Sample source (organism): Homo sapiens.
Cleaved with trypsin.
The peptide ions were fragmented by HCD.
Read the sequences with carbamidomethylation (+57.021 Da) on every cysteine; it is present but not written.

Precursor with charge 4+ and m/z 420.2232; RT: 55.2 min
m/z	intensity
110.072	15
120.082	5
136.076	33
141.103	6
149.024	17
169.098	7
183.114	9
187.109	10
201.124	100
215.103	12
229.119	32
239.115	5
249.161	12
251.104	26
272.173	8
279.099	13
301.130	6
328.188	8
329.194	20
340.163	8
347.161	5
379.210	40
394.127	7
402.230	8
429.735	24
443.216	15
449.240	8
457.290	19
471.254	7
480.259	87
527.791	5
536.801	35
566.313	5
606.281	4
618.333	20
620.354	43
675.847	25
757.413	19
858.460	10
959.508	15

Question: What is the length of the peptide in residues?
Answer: 14 amino acid residues.

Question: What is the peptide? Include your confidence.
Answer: DLVDYITTHYKGPR, 99%

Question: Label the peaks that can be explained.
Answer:
immonium H 110.072
immonium Y 136.076
int VD-CO 187.109
a2 201.124
int VD 215.103
b2 229.119
int TH 239.115
int DY-CO 251.104
y2 272.173
int DY 279.099
int HY 301.130
b3 328.188
y3 329.194
int TTH 340.163
y6++ 379.210
y7++ 429.735
b4 443.216
y4 457.290
y8-H2O++ 471.254
y8++ 480.259
y9-H2O++ 527.791
y9++ 536.801
b5 606.281
y10++ 618.333
y5 620.354
y11++ 675.847
y6 757.413
y7 858.460
y8 959.508

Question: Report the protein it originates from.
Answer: Mitochondrial-processing peptidase subunit beta (PMPCB, O75439), residues 225 to 238.

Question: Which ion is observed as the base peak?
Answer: m/z 201.124 corresponds to a2, i.e. the first 2 residues (DL), charge 1+, minus CO.

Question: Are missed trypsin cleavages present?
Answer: Cleavage did not occur after K11; the total is 1.